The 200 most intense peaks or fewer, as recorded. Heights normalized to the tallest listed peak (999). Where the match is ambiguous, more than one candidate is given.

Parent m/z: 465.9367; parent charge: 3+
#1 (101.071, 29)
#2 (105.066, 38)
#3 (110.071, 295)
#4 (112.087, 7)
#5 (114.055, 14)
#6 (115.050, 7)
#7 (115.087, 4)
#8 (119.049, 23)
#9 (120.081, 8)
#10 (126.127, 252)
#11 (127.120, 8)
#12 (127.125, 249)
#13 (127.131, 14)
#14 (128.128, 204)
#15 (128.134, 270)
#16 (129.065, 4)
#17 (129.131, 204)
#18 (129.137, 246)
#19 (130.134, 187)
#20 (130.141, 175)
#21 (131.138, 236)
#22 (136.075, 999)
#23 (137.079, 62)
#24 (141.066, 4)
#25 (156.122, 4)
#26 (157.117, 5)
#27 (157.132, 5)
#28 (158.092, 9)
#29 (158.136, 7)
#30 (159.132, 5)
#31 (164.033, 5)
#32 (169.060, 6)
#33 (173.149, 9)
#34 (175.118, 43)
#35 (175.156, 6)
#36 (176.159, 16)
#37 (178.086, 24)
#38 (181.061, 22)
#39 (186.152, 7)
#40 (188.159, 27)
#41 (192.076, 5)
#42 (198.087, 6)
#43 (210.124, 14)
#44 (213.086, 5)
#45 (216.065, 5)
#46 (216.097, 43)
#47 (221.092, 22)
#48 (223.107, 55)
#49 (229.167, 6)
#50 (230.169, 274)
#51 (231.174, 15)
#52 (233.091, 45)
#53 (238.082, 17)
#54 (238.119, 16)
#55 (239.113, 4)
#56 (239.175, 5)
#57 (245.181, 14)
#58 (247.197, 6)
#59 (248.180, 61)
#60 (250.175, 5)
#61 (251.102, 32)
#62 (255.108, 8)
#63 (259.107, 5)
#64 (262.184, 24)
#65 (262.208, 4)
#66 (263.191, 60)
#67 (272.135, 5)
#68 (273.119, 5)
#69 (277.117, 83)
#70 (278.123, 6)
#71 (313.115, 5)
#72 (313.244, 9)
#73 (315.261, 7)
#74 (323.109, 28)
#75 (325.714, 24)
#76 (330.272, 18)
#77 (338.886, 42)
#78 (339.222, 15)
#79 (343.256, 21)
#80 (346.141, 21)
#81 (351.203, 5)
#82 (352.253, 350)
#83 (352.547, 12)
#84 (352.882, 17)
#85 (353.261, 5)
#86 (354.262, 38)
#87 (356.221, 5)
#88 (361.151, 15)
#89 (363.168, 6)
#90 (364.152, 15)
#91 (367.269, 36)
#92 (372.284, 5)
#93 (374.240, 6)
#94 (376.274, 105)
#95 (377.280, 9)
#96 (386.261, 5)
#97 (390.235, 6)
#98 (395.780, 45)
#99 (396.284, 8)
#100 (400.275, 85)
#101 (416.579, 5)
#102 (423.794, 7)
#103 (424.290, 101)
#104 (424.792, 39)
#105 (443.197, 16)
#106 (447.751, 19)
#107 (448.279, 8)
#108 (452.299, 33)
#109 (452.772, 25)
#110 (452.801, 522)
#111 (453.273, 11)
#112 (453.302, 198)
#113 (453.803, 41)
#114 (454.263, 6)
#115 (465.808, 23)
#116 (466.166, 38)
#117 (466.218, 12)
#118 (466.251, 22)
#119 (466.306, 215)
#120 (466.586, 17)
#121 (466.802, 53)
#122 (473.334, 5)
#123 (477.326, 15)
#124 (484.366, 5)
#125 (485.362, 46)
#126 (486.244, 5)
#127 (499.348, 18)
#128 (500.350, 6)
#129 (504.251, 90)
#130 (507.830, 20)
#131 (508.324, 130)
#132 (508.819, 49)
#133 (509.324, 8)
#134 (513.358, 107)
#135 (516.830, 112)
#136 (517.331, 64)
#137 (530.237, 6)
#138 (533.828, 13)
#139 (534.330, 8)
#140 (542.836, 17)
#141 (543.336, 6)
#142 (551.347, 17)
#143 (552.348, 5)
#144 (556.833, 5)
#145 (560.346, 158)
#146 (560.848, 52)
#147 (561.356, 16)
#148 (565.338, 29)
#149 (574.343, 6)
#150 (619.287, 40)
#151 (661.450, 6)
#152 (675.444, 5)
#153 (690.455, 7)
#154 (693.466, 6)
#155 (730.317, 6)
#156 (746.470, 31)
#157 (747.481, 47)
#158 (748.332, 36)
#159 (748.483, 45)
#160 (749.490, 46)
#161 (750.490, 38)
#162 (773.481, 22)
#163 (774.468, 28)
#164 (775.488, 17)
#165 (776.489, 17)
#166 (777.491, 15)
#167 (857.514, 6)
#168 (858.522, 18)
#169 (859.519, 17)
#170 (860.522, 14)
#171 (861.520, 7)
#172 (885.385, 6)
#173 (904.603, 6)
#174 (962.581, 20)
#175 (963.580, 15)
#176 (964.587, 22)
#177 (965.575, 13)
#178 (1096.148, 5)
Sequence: [+42.0106]-AYSQGGGK[+229.1629]K[+229.1629] [0.99]
Mods: acetylation on the N-terminus, a TMT 6/10/11-plex tag on K8 and a TMT 6/10/11-plex tag on K9; Precursor error: -2.9 ppm; Backbone bonds with an ion: 8 of 8; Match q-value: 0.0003; Protein's organism: Mus musculus; Precursor neutral mass: 1394.788 Da
Peak assignments: 101.071 (imm(Q)), 114.055 (b1), 115.050 (int. GG), 126.127 (reporter ion), 127.120 (reporter ion), 127.125 (reporter ion), 127.131 (reporter ion), 128.128 (reporter ion), 128.134 (reporter ion), 129.131 (reporter ion), 129.137 (reporter ion), 130.134 (reporter ion), 130.141 (reporter ion), 131.138 (reporter ion), 136.075 (imm(Y)), 137.079 (imm(Y) iso1), 198.087 (int. SQ-H2O), 216.097 (int. SQ), 223.107 (int. YS-CO), 230.169 (intact tag), 231.174 (intact tag iso1), 233.091 (int. YS-H2O), 251.102 (int. YS), 255.108 (int. SQG-H2O), 259.107 (b2-H2O), 273.119 (int. SQG), 277.117 (b2), 278.123 (b2 iso1), 346.141 (b3-H2O), 364.152 (b3), 367.269 (y2 2+), 376.274 (y1), 377.280 (y1 iso1), 395.780 (y3 2+), 396.284 (y3 2+ iso1), 424.290 (y4 2+), 424.792 (y4 2+ iso1), 452.801 (y5 2+), 453.302 (y5 2+ iso1), 453.803 (y5 2+ iso2), 516.830 (y6 2+), 517.331 (y6 2+ iso1), 551.347 (y7-H2O 2+), 560.346 (y7 2+), 560.848 (y7 2+ iso1), 904.603 (y5)

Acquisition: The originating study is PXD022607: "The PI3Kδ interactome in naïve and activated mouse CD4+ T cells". organism=Mus musculus. Proteins were subjected to digestion with trypsin. Peptides were fragmented with HCD and the spectra were recorded on Q Exactive Plus.